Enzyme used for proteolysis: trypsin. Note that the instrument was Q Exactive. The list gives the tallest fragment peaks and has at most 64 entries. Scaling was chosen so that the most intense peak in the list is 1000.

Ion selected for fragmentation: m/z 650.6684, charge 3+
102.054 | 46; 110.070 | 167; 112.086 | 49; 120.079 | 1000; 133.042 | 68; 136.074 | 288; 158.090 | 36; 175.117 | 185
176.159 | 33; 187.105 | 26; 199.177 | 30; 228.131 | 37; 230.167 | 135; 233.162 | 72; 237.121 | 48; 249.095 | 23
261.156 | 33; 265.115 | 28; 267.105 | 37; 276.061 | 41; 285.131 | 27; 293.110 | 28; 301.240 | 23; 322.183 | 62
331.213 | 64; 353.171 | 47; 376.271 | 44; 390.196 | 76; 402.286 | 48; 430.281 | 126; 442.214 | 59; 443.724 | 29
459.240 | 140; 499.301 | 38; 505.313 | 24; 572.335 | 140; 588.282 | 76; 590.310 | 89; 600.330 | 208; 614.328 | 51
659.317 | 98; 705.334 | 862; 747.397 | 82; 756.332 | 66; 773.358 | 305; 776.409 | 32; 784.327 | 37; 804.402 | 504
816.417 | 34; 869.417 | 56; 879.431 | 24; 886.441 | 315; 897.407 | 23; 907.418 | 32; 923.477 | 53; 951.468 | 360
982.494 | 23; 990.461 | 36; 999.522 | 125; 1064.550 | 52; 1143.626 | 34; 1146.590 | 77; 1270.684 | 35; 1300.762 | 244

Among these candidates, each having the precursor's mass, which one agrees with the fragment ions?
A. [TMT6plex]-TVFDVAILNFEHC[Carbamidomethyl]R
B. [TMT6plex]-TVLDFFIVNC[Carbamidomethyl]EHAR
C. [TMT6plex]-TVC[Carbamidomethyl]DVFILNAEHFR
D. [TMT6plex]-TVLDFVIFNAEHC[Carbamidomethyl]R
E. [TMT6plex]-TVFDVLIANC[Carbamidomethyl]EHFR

C - [TMT6plex]-TVC[Carbamidomethyl]DVFILNAEHFR. The b and y ion matches total 3 for A, 3 for B, 17 for C, 3 for D and 6 for E.

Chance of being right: 99%
Peaks accounted for:
immonium E	102.054
immonium H	110.070
immonium R-NH3	112.086
immonium F	120.079
immonium C(cam)	133.042
y1-NH3	158.090
y1	175.117
internal-LN	228.131
tag ion	230.167
internal-FI-CO	233.162
internal-EH-H2O	249.095
internal-FI	261.156
internal-EH	267.105
internal-C[Carbamidomethyl]D	276.061
internal-HF	285.131
y2	322.183
b1	331.213
a2	402.286
b2	430.281
y3-NH3	442.214
y7^2	443.724
y3	459.240
y4	588.282
b3	590.310
y10-H2O^2	614.328
y5	659.317
b4	705.334
y6-NH3	756.332
y6	773.358
a5	776.409
b5	804.402
y7-NH3	869.417
b13-H2O^2	879.431
y7	886.441
a6	923.477
b6	951.468
y8-NH3	982.494
y8	999.522
b7	1064.550
y9	1146.590